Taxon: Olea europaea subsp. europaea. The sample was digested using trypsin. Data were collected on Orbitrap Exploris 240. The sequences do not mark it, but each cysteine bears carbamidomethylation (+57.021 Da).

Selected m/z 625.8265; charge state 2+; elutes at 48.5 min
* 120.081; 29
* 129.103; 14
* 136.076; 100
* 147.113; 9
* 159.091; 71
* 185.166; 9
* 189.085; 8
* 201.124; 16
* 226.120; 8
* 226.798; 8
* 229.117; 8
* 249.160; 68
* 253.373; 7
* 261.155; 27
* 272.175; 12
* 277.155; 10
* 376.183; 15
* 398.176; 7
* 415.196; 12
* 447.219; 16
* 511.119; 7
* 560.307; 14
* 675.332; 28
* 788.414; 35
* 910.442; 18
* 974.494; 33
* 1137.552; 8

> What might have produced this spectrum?
LYWLDLADNK
How sure: secure, 99%

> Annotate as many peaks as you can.
129.103 -> y1-H2O, 136.076 -> Y immonium, 147.113 -> y1, 159.091 -> W immonium, 201.124 -> internal-LD-CO, 229.117 -> internal-LD, 249.160 -> a2, 261.155 -> y2, 277.155 -> b2, 376.183 -> y3, 415.196 -> internal-WLD, 447.219 -> y4, 560.307 -> y5, 675.332 -> y6, 788.414 -> y7, 974.494 -> y8, 1137.552 -> y9

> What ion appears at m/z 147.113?
It is y1 at m/z 147.113: the last residue (K), charge 1+.

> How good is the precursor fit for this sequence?
Against the calculated m/z of 625.8244, the error is +3.3 ppm.

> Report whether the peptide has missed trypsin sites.
None present.